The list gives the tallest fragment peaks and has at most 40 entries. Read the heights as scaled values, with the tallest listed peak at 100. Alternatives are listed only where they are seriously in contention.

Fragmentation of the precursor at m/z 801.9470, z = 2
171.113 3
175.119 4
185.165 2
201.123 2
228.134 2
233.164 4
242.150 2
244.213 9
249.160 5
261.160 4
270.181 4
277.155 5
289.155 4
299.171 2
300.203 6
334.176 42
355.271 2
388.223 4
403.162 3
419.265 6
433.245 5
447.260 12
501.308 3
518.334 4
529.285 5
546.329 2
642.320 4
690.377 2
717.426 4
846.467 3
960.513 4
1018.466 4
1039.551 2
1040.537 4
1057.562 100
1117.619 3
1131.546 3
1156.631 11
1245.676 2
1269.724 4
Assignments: 175.119: y(1) +R, 717.426: y(6), 846.467: y(7) +E, 960.513: y(8) +N, 1057.562: y(9) +P, 529.285: y(9)^2, 1156.631: y(10) +V, 1269.724: y(11) +L, 171.113: b(2) +GL, 334.176: b(3) +Y, 447.260: b(4) +L, 546.329: b(5) +V, 1039.551: y(9)-H2O, 1040.537: y(9)-NH3, 419.265: a(4), 518.334: a(5), 201.123: internal-SL, 242.150: internal-LQ, 249.160: internal-LY-CO, 277.155: internal-LY
Candidates:
  GLYLVPNETSLLQR (prob. 99%)
PTMs: none | Formula: C72H119N19O22 | Error: +1.1 ppm | Intensity explained: 76% | Bonds covered: 8 of 13 | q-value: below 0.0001 | Protein match: TPR1-like CTLH-containing domain-containing protein (EHI_138520, C4M3J4) | Protein positions: 154-167 | Observed mass: 1601.879 Da

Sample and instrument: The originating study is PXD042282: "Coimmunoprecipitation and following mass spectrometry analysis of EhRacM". The sample was sourced from Entamoeba histolytica HM-1:IMSS. Experimental condition: strain: HM-1:IMSS; material: trophozoites; genotype: HA-EhRacM overexpression; treatment: DSP crosslinking; medium: BIS medium; extract: anti-HA co-immunoprecipitation eluate. The proteins had been digested by trypsin. Recorded on Orbitrap Fusion Lumos.